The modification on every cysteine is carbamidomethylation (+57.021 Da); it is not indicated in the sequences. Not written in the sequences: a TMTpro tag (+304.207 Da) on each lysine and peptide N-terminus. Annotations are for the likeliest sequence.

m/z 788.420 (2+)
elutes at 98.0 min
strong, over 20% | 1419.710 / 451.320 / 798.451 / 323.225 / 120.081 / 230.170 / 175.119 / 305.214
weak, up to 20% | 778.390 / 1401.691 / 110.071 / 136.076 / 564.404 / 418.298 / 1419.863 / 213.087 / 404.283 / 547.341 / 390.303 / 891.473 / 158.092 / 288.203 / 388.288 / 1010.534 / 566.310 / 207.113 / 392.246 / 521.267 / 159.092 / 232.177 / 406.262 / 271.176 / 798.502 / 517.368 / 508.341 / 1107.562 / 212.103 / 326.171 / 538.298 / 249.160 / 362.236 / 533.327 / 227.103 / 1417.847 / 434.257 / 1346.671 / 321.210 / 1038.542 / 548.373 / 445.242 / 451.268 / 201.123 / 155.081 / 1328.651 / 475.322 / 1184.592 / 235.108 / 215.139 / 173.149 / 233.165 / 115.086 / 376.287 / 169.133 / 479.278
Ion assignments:
y1: 175.119
y2: 288.203
y3: 451.268
y4: 538.298
y6: 798.451
y8: 1010.534
y10: 1184.592
b1: 392.246
b2: 479.278
b3: 566.310
b5: 778.390
b6: 891.473
b7: 1038.542
y1-NH3: 158.092
y2-NH3: 271.176
y4-NH3: 521.267
b8-H2O: 1107.562
int PDL: 326.171
imm(F): 120.081
imm(Y): 136.076
cleaved tag: 305.214
Suggested sequence: SSSPDLFSYIR [secure, 99%]
Chemical formula: C65[13C]7H111N15[15N]2O22
Calculated mass: 1574.8265 Da
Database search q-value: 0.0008
Protein match: Amino acid transporter heavy chain SLC3A2 (Slc3a2, P10852)
Organism: Mus musculus
Precursor neutral mass: 1574.825 Da

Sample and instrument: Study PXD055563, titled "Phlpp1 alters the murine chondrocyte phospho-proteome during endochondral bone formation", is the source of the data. The sample derives from Mus musculus. Sample conditions: material: chondrocytes; extract: total protein (unenriched); fraction: 09. Proteins were proteolysed with trypsin. Tandem mass spectra were obtained on Orbitrap Fusion Lumos.